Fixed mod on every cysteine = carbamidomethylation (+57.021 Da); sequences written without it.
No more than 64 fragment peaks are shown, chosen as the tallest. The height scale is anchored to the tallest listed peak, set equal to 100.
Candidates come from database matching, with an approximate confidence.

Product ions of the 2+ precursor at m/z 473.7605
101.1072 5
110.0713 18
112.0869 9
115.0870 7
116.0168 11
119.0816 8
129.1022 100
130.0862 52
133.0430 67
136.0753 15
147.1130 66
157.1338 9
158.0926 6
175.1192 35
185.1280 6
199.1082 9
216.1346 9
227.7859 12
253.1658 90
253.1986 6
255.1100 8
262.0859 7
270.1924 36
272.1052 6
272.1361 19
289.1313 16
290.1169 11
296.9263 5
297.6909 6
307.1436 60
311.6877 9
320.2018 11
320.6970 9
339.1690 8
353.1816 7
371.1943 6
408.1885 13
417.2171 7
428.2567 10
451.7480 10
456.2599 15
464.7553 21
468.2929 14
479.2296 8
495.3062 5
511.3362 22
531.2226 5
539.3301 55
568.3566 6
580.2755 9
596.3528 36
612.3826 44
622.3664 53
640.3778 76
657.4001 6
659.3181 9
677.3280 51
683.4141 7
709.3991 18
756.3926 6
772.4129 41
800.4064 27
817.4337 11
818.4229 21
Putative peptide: LRPTATCK
ID confidence: 0.99
Formula: C39H71N13O12S; Calculated mass: 945.5066 Da; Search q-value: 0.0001; From protein: Titin (Ttn, A2ASS6); Organism: Mus musculus
Peaks accounted for:
101.1072 5 K immonium
110.0713 18 ?
112.0869 9 R-NH3 immonium
115.0870 7 ?
116.0168 11 ?
119.0816 8 ?
129.1022 100 y1-H2O
130.0862 52 y1-NH3
133.0430 67 C(cam) immonium
136.0753 15 ?
147.1130 66 y1
157.1338 9 ?
158.0926 6 ?
175.1192 35 ?
185.1280 6 ?
199.1082 9 int PT
216.1346 9 ?
227.7859 12 ?
253.1658 90 b2-NH3
253.1986 6 ?
255.1100 8 ?
262.0859 7 int TC
270.1924 36 b2
272.1052 6 ?
272.1361 19 ?
289.1313 16 y2-H2O
290.1169 11 y2-NH3
296.9263 5 ?
297.6909 6 ?
307.1436 60 y2
311.6877 9 b6-H2O++
320.2018 11 ?
320.6970 9 ?
339.1690 8 y6++
353.1816 7 ?
371.1943 6 int PTAT
408.1885 13 y3
417.2171 7 y7++
428.2567 10 ?
451.7480 10 ?
456.2599 15 ?
464.7553 21 prec-H2O++
468.2929 14 b4
479.2296 8 y4
495.3062 5 ?
511.3362 22 a5
531.2226 5 int PTATC
539.3301 55 b5
568.3566 6 ?
580.2755 9 y5
596.3528 36 ?
612.3826 44 a6
622.3664 53 b6-H2O
640.3778 76 b6
657.4001 6 ?
659.3181 9 y6-H2O
677.3280 51 y6
683.4141 7 ?
709.3991 18 ?
756.3926 6 ?
772.4129 41 a7
800.4064 27 b7
817.4337 11 ?
818.4229 21 ?

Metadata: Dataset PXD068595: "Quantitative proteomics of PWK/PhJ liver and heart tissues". Sampled organism(s): Mus musculus. The sample: strain: PWK/PhJ; material: heart. For digestion, trypsin was used. Setup: Orbitrap Exploris 480, HCD.